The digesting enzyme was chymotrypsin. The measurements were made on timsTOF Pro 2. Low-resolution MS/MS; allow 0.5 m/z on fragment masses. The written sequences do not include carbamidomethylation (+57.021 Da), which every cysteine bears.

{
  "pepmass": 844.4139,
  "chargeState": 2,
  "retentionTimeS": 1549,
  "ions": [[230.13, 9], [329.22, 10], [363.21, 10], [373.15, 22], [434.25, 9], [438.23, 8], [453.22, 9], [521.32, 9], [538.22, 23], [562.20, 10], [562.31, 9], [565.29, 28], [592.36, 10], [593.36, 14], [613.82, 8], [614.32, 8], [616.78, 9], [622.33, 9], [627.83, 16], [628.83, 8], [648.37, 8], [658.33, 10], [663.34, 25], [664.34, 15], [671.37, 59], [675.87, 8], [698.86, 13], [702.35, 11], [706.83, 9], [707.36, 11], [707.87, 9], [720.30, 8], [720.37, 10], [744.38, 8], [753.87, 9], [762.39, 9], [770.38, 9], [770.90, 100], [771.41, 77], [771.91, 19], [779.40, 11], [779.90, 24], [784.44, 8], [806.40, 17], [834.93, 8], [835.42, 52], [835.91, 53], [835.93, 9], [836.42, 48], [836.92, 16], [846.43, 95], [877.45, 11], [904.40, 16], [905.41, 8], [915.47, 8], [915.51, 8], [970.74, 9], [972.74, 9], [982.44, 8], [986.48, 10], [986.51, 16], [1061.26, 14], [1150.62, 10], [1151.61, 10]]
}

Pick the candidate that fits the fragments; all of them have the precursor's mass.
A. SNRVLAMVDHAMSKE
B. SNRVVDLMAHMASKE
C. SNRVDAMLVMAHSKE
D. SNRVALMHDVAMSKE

B fits best.

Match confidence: near certain
What each peak is:
| m/z | ion |
|---|---|
| 770.90 | b14 2+ |
| 671.37 | b6 |
| 835.42 | precursor-H2O 2+ |
| 565.29 | y5 |
| 986.51 | b9 |
| 904.40 | y8 |
| 702.35 | y6 |
| 363.21 | y3 |
| 434.25 | y4 |
| 784.44 | b7 |
| 915.51 | b8 |
| 905.41 | y8 M+1 |